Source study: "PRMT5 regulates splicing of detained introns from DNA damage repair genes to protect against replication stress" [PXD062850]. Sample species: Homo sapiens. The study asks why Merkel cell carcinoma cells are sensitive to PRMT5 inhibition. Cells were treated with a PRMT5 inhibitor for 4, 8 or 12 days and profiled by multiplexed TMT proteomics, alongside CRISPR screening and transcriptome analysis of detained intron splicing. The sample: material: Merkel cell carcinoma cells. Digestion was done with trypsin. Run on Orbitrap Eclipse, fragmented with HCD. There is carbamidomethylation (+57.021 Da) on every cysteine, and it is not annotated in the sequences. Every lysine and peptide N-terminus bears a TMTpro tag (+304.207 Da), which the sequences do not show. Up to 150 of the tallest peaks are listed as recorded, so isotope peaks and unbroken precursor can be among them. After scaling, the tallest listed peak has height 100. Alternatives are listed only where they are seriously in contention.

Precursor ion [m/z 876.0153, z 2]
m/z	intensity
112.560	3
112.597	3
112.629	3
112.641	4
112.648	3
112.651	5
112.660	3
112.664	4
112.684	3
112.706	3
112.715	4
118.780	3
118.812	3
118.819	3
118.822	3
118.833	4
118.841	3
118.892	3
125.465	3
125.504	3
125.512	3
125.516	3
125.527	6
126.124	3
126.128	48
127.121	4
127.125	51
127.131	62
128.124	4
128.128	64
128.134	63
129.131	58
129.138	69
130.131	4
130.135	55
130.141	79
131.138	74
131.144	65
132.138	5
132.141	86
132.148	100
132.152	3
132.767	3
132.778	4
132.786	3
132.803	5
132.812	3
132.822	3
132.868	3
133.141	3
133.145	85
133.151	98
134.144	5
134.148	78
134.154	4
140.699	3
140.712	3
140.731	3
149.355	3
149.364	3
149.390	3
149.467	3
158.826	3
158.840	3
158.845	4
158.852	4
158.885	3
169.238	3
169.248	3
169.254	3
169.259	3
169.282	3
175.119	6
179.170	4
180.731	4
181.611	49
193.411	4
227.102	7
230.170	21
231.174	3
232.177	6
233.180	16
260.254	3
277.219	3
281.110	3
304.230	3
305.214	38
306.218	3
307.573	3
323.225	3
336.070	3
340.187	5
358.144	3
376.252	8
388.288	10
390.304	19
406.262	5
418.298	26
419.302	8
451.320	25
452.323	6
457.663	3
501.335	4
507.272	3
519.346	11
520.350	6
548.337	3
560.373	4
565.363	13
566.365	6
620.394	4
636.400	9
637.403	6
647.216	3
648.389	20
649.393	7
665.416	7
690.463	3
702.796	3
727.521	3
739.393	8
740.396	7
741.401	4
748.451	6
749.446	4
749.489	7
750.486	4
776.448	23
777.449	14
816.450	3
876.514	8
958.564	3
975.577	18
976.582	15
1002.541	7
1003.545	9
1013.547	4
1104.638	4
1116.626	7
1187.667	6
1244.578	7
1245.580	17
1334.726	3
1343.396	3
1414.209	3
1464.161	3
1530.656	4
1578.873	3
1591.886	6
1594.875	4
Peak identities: 451.320 [y1] | 565.363 [y2] | 636.400 [y3] | 749.489 [y4] | 975.577 [y6] | 418.298 [b1] | 519.346 [b2] | 648.389 [b3] | 776.448 [b4] | 1002.541 [b6] | 548.337 [y2-NH3] | 501.335 [b2-H2O] | 390.304 [a1] | 620.394 [a3] | 748.451 [a4] | 340.187 [PEL internal] | 305.214 [cleaved tag] | 126.124 [reporter] | 126.128 [reporter] | 127.121 [reporter] | 127.125 [reporter] | 127.131 [reporter] | 128.124 [reporter] | 128.128 [reporter] | 128.134 [reporter] | 129.131 [reporter] | 129.138 [reporter] | 130.131 [reporter] | 130.135 [reporter] | 130.141 [reporter] | 131.138 [reporter] | 131.144 [reporter] | 132.138 [reporter] | 132.141 [reporter] | 132.148 [reporter] | 132.152 [reporter] | 133.141 [reporter] | 133.145 [reporter] | 133.151 [reporter] | 134.144 [reporter] | 134.148 [reporter] | 134.154 [reporter] | 306.218 [cleaved tag 13C] | 419.302 [b1 13C] | 452.323 [y1 13C] | 520.350 [b2 13C] | 566.365 [y2 13C] | 637.403 [y3 13C] | 649.393 [b3 13C] | 750.486 [y4 13C] | 777.449 [b4 13C] | 976.582 [y6 13C] | 1003.545 [b6 13C]
Suggested sequence: LTEQPELANK
Est. probability: 0.99
Other contenders: none
PTMs: only the fixed ones | Theoretical neutral mass: 1750.0122 Da | Share of listed intensity explained: 76% | Bond coverage: 8 of 9 | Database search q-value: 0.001 | Protein match: Dihydrofolate reductase (DHFR, P00374) | Position in protein: 100-109 | Residues the ladder does not order: P5-E6